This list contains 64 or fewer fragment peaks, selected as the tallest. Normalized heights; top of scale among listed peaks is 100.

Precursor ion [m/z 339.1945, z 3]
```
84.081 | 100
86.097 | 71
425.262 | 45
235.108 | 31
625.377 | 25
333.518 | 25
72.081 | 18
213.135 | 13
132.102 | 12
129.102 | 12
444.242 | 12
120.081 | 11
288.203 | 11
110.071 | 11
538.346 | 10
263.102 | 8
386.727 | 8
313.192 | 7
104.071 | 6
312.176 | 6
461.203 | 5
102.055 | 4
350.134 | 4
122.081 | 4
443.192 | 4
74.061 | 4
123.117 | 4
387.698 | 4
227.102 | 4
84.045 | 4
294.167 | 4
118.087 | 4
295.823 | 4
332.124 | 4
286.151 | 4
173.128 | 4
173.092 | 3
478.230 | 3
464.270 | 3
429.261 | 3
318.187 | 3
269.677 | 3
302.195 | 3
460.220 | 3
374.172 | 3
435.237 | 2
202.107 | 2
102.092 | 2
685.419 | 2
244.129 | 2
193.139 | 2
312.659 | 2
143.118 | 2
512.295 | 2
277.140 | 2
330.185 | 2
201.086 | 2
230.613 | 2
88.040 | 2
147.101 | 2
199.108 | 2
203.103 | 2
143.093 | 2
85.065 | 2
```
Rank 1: KDFSIHRL
Match confidence: 99%
Alternatives: n/a
PTMs: none; Elemental formula: C46H74N14O12; Calculated mass: 1014.5611 Da; Error: +0.6 ppm; Explained intensity: 77%; Bond coverage: 7 of 7; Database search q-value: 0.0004; Protein match: Histone-binding protein RBBP4 (RBBP4, Q09028); Protein positions: 59-66; Observed mass: 1014.562 Da; Residues whose order the peaks leave open: none
Peak annotations:
y1: 132.102
y2: 288.203
y3: 425.262
y3 2+: 213.135
y4: 538.346
y4 2+: 269.677
y5: 625.377
y5 2+: 313.192
y6 2+: 386.727
y7 2+: 444.242
b2: 244.129
b4: 478.230
y7-H2O 2+: 435.237
b2-NH3: 227.102
b3-NH3: 374.172
b4-H2O: 460.220
b4-NH3: 461.203
b4-H2O 2+: 230.613
precursor-NH3 3+: 333.518
int FS: 235.108
int DF: 263.102
int HR: 294.167
int DFS-H2O: 332.124
int DFS: 350.134
imm K-NH3: 84.081
imm L/I: 86.097
imm D: 88.040
imm H: 110.071
imm F: 120.081

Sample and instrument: The biological source of the sample is Homo sapiens. Sample conditions: strain: HMy2.C1R transfected with HLA-B*40:02; material: B lymphoblastoid cells; extract: HLA class I-bound peptides (W6/32 immunoaffinity, acid elution). The experiment did not involve protease digestion of the sample. MS instrument: Q Exactive | fragmentation: HCD.